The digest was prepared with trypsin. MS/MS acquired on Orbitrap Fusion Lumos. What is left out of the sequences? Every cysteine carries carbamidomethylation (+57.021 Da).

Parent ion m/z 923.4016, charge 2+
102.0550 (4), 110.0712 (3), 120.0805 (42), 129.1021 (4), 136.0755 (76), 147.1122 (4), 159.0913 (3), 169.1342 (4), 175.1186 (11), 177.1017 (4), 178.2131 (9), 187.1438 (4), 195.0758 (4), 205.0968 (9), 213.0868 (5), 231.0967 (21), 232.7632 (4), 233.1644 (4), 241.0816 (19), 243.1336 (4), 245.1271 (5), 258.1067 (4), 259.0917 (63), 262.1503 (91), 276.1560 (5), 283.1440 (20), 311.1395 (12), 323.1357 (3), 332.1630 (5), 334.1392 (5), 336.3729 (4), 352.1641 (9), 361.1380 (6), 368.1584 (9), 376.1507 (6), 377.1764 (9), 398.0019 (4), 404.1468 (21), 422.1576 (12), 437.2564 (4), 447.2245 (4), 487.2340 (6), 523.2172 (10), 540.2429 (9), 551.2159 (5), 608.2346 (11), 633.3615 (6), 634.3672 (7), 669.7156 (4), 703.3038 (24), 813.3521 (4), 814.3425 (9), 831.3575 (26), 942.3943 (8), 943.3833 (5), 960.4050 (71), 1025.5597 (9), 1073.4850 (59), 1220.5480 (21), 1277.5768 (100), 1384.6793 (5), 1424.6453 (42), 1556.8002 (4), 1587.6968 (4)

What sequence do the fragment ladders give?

The precursor at m/z 923.4016, charge 2+, has a neutral mass of 1844.789 Da.

y ions: C-terminus first, starting mass water plus a proton (19.018):
y1 175.1186: +156.1008 = R
y2 262.1503: +87.0317 = S
y3 377.1764: +115.0261 = D
y4 540.2429: +163.0665 = Y
y5 703.3038: +163.0609 = Y
y6 831.3575: +128.0537 = Q
y7 960.4050: +129.0475 = E
y8 1073.4850: +113.0800 = L/I
y9 1220.5480: +147.0630 = F
y10 1277.5768: +57.0288 = G
y11 1424.6453: +147.0685 = F
y12 1587.6968: +163.0515 = Y
Interval from the last y ion to the full peptide (MH+): 258.10 = perhaps E + E

b series read N-terminus first; origin at a proton (1.007):
b2 259.0917: +258.0844 = perhaps E + E
b3 422.1576: +163.0659 = Y

The steps fix [258.0844]YFGFLEQYYDSR, where a mass stands for residues that they leave open. Leu and Ile weigh the same, so both are written L.

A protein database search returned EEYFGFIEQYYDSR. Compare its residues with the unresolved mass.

258.0844: EE, 258.085 by calculation
Calculated mass 1844.789 Da; observed 1844.789 Da.

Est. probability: 0.99
Assignments: 102.0550 a1, 120.0805 Imm-F, 136.0755 Imm-Y, 175.1186 y1, 177.1017 int FG-CO, 205.0968 int FG, 231.0967 a2, 241.0816 b2-H2O, 243.1336 int IE, 245.1271 y2-NH3, 258.1067 int EQ, 259.0917 b2, 262.1503 y2, 283.1440 int YF-CO, 311.1395 int YF, 352.1641 int FGF, 368.1584 int YFG, 377.1764 y3, 404.1468 b3-H2O, 422.1576 b3, 447.2245 int GFIE, 523.2172 y4-NH3, 540.2429 y4, 551.2159 b4-H2O, 608.2346 b5-H2O, 703.3038 y5, 813.3521 y6-H2O, 814.3425 y6-NH3, 831.3575 y6, 942.3943 y7-H2O, 943.3833 y7-NH3, 960.4050 y7, 1073.4850 y8, 1220.5480 y9, 1277.5768 y10, 1424.6453 y11, 1587.6968 y12